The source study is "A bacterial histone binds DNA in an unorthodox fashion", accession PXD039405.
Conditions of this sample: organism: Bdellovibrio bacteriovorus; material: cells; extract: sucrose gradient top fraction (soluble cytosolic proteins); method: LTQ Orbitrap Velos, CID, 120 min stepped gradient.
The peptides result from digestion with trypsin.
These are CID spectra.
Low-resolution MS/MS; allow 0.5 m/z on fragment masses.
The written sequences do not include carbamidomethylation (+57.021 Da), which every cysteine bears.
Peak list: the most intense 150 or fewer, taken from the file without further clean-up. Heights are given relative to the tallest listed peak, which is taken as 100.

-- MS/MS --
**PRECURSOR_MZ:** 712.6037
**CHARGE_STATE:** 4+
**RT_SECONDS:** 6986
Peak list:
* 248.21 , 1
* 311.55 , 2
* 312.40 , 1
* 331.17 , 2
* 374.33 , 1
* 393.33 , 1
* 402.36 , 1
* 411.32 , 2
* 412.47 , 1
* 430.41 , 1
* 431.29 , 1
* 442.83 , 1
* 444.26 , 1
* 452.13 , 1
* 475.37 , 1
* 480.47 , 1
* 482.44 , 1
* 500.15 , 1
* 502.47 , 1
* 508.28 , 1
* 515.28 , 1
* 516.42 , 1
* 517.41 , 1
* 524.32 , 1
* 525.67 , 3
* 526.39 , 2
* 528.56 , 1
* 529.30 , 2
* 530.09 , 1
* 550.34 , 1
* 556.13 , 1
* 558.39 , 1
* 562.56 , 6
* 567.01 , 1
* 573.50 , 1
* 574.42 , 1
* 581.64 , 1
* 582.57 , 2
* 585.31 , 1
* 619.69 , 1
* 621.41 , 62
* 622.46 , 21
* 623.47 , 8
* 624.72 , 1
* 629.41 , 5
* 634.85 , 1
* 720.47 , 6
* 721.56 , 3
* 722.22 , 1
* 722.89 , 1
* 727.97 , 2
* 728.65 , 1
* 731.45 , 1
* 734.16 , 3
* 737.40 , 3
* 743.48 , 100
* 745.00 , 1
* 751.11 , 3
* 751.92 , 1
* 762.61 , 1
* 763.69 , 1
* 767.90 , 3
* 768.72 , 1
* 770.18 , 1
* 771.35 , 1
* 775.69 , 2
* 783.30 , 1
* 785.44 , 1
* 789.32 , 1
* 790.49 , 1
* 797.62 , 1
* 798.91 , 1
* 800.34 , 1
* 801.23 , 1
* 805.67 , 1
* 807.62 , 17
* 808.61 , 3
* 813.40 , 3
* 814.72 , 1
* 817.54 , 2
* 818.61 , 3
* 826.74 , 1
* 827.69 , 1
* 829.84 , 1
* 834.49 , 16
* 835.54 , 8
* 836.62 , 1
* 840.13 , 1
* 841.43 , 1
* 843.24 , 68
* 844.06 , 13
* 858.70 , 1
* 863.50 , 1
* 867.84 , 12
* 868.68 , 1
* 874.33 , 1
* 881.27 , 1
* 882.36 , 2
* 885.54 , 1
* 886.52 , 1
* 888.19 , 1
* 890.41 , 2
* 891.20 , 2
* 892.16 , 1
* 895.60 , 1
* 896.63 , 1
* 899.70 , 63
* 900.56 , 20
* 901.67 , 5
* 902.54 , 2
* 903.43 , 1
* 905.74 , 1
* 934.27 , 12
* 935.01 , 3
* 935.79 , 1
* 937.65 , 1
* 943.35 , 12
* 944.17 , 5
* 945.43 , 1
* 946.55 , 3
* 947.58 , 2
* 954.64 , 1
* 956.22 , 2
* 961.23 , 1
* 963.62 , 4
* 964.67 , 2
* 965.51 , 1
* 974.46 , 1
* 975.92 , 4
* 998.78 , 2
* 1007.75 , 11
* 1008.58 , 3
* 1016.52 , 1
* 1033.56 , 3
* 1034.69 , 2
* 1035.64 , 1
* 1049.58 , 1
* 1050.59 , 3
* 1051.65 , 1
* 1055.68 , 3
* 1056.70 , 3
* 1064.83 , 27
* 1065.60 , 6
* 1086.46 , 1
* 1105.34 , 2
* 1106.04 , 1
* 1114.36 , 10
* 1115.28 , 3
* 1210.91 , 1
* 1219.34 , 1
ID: ADRDDDTIFQAHDIALSENVPLYTK (99%)
Modifications: none | Protein match: Adventurous gliding motility protein R (B9G79_11415, A0A1Z3N9N5) | Residues: 86-110 | Measured neutral mass: 2846.386 Da | Order not shown by the fragments: A1-D13, P21-Y23, T24-K25
Interpreted peaks:
y5	621.41
y6	720.47
y7	834.49
y8	963.62
y9	1050.59
b13 2+	751.11
b14 2+	807.62
b15 2+	843.24
b16 2+	899.70
b17 2+	943.35
b18 2+	1007.75
b19 2+	1064.83
b20 2+	1114.36
b20 3+	743.48
b23 3+	867.84
y8-NH3	946.55
y9-NH3	1033.56
b17-H2O 2+	934.27
y5 isotope	622.46
y6 isotope	721.56
y7 isotope	835.54
y8 isotope	964.67
y9-NH3 isotope	1034.69
y9 isotope	1051.65